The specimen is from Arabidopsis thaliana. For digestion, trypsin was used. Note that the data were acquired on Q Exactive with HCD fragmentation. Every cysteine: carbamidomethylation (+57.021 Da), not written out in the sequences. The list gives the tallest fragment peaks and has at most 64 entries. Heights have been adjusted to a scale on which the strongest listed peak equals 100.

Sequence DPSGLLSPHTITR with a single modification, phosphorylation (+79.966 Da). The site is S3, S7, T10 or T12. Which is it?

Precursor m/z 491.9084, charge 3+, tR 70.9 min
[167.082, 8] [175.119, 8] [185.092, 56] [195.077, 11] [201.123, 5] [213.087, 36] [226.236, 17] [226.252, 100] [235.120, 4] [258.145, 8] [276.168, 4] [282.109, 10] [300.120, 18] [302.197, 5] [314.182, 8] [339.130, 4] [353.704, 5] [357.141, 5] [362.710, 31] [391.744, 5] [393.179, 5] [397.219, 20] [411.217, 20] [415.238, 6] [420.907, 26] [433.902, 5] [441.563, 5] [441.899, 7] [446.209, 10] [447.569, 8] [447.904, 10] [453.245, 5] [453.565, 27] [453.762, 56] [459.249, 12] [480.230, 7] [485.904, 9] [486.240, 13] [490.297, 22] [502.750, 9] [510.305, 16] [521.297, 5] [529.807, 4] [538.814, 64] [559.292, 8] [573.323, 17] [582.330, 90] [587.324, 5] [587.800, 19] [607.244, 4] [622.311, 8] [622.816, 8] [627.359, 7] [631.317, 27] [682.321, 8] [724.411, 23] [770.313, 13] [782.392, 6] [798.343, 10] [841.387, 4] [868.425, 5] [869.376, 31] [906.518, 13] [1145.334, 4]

The site turns out to be S7: DPSGLLS[Phospho]PHTITR. Checked against y6²⁺ at 362.710, y4 at 490.297 and y6 at 724.411: S7 fits, no fit for T10. Evidence: b3 at 300.120, y7²⁺ at 446.209 and y10²⁺ at 587.800. Fits S7. Does not fit S3. Take y6²⁺ at 362.710, y4 at 490.297 and y6 at 724.411: this evidence fits S7 and not T12.

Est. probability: 0.99
Peak identities: 582.330 [y11-H3PO4²⁺]; 538.814 [y10-H3PO4²⁺]; 453.762 [y8-H3PO4²⁺]; 185.092 [a2]; 213.087 [b2]; 362.710 [y6²⁺]; 631.317 [y11²⁺]; 453.565 [y12³⁺]; 724.411 [y6]; 490.297 [y4]; 397.219 [y7-H3PO4²⁺]; 587.800 [y10²⁺]; 300.120 [b3]; 510.305 [y9-H3PO4²⁺]; 486.240 [precursor-H2O³⁺ iso1]; 906.518 [y8-H3PO4]; 459.249 [precursor-H3PO4³⁺]; 195.077 [b2-H2O]; 282.109 [b3-H2O]; 446.209 [y7²⁺]; 502.750 [y8²⁺]; 485.904 [precursor-H2O³⁺]; 622.816 [y11-H2O²⁺ iso1]; 559.292 [y9²⁺]; 622.311 [y11-H2O²⁺]; 175.119 [y1]; 314.182 [y5²⁺]; 258.145 [internal-SGL]; 627.359 [y5]; 357.141 [b4]; 353.704 [y6-H2O²⁺]; 453.245 [internal-HTIT]; 235.120 [internal-PH]; 276.168 [y2]; 339.130 [b4-H2O]